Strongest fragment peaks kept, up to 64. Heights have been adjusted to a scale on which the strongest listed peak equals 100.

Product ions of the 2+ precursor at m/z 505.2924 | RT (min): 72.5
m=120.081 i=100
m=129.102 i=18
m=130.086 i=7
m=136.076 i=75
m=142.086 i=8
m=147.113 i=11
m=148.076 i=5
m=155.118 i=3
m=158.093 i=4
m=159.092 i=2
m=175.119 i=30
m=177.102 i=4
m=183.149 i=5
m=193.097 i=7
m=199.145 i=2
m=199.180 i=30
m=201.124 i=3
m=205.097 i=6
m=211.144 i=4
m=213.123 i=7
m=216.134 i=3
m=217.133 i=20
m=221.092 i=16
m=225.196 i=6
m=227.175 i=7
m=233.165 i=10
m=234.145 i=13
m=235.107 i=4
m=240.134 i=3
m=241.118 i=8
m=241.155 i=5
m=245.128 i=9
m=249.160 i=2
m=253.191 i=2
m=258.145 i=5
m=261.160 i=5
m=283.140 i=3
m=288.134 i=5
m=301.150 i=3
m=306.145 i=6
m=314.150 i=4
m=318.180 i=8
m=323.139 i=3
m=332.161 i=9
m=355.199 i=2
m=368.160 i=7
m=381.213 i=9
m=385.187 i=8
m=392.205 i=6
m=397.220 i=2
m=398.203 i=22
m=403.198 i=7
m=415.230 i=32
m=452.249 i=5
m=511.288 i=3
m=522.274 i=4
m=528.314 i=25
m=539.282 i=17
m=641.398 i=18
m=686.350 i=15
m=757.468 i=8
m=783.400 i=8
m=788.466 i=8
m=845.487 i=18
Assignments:
147.113: y1 +K
234.145: y2 +S
381.213: y3 +F
452.249: y4 +A
539.282: y5 +S
686.350: y6 +F
783.400: y7 +P
392.205: y7²⁺
227.175: b2 +IL
129.102: y1-H2O
130.086: y1-NH3
216.134: y2-H2O
199.180: a2
288.134: FSA-H2O internal
306.145: FSA internal
314.150: PFS-H2O internal
332.161: PFS internal
403.198: PFSA internal
120.081: Imm-F
Leading candidate: ILPFSAFSK (90%)
Mods: none; Precursor mass error: +5.8 ppm; Explained intensity: 39%; Bonds covered: 7 of 8; Protein match: HNH nuclease domain-containing protein (TDE_0228, Q73R63); Residues the ladder does not order: none

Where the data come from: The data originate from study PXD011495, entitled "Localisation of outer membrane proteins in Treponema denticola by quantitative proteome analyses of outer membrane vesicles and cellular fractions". Species sampled: Treponema denticola ATCC 35405. Sample conditions: strain: ATCC 35405. The digesting enzyme was trypsin. The experiment used Q Exactive as its mass spectrometer.